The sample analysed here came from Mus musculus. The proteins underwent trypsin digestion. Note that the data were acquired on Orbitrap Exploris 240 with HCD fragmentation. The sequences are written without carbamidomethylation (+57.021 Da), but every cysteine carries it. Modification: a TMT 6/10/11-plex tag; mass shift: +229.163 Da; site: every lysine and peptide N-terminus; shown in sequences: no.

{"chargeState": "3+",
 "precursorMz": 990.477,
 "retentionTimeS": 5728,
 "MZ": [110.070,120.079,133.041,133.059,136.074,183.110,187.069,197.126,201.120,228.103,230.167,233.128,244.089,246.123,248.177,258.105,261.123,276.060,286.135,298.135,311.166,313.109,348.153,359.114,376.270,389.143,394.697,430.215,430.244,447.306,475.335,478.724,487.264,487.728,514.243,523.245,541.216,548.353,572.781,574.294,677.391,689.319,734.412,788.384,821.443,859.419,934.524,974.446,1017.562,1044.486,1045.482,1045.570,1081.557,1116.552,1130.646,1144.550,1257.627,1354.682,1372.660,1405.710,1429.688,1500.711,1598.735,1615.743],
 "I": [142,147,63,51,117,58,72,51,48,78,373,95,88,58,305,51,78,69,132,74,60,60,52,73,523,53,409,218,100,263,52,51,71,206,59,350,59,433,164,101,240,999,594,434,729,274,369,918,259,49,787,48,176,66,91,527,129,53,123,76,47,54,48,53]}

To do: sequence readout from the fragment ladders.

The neutral mass of the precursor (m/z 990.477, 3+) is 2968.409 Da.

Reading from the C-terminal end, the y series starts at water plus a proton (19.018):
y1 376.270: +357.252 = K(+229.16)
y2 447.306: +71.036 = A
y3 548.353: +101.047 = T
y4 677.391: +129.038 = E
y5 734.412: +57.021 = G
y6 821.443: +87.031 = S
y7 934.524: +113.081 = L/I
y8 1081.557: +147.033 = M(+15.99)
Remainder from the last y ion to MH+: 1887.86 = a gap, left open

The b ladder begins at 1.007 (a proton) and is read from the N-terminus:
b2 430.244: +429.237 = a mass that would fit A + E, after taking off the terminal +229.16
b3 487.264: +57.020 = G
b4 574.294: +87.030 = S
b5 689.319: +115.025 = D
b6 788.384: +99.065 = V
b7 859.419: +71.035 = A
b8 974.446: +115.027 = possibly D
b9 1045.482: +71.036 = A
b10 1144.550: +99.068 = V
b11 1257.627: +113.077 = L/I
b12 1372.660: +115.033 = D
b13 1429.688: +57.028 = G
b14 1500.711: +71.023 = A
b15 1615.743: +115.032 = D

The complement of y 1081.557 lies 273.12 from b 1615.743: a mass that would fit C(+57.02) + L/I, or S + W

What the steps support is [gap 429.237]GSDVA[gap 115.027]AVLDGAD[gap 273.12]M(+15.99)LSGETAK; they leave the rest open. Each L may be isoleucine.

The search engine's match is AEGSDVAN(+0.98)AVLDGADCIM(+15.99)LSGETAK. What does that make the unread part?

429.237 = (+229.16)-AE (calculated 429.243)
115.027 = N(+0.98) (calculated 115.027)
273.12 = C(+57.02)I (calculated 273.115)
The peptide's calculated mass is 2968.441 Da.

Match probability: 99%
Annotated peaks: imm. C(cam) at 133.041; int. LS-H2O at 183.110; int. EG at 187.069; int. LS at 201.120; tag ion at 230.167; int. IM(+15.99)-CO at 233.128; int. DGA at 244.089; int. AN(+0.98)A at 258.105; int. IM(+15.99) at 261.123; int. DC at 276.060; int. DVA at 286.135; int. M(+15.99)LS at 348.153; int. DGAD at 359.114; y1 at 376.270; int. DCI at 389.143; b2 at 430.244; y2 at 447.306; b3 at 487.264; y3 at 548.353; b4 at 574.294; y4 at 677.391; b5 at 689.319; y5 at 734.412; b6 at 788.384; y6 at 821.443; b7 at 859.419; y7 at 934.524; b8 at 974.446; y8-CH4SO at 1017.562; b9 at 1045.482; y8 at 1081.557; a10 at 1116.552; y9-CH4SO at 1130.646; b10 at 1144.550; b11 at 1257.627; b12 at 1372.660; b13 at 1429.688; b14 at 1500.711; b15 at 1615.743